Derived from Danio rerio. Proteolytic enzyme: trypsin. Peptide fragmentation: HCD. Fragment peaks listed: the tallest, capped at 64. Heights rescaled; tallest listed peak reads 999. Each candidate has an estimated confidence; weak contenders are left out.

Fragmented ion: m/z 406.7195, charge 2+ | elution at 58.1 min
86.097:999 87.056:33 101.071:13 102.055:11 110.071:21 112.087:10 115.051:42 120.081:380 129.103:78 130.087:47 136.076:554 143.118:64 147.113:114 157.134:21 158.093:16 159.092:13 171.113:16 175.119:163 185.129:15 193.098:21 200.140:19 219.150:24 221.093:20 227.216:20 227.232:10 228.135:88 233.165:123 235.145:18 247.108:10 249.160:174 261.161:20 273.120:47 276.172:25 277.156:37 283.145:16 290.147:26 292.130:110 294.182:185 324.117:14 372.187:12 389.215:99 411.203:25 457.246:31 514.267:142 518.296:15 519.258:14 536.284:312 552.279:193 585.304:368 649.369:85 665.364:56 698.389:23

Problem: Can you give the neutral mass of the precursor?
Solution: The value is 811.424 Da, the product of (m/z − 1.00728) and 2.

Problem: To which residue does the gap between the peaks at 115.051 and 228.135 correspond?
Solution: Spacing 113.084 -> leucine or isoleucine (L/I), residue mass 113.084.

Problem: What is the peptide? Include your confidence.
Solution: GGIAGYFK
Posterior probability: 99%
Other possibilities: none

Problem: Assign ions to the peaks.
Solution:
* 147.113 = y1
* 294.182 = y2
* 457.246 = y3
* 514.267 = y4
* 585.304 = y5
* 698.389 = y6
* 115.051 = b2
* 228.135 = b3
* 519.258 = b6
* 129.103 = y1-18
* 130.087 = y1-17
* 276.172 = y2-18
* 277.156 = y2-17
* 87.056 = a2
* 200.140 = a3
* 143.118 = GI-28 internal
* 157.134 = IA-28 internal
* 171.113 = GI internal
* 185.129 = IA internal
* 193.098 = GY-28 internal
* 221.093 = GY internal
* 292.130 = AGY internal
* 86.097 = imm(L/I)
* 120.081 = imm(F)
* 136.076 = imm(Y)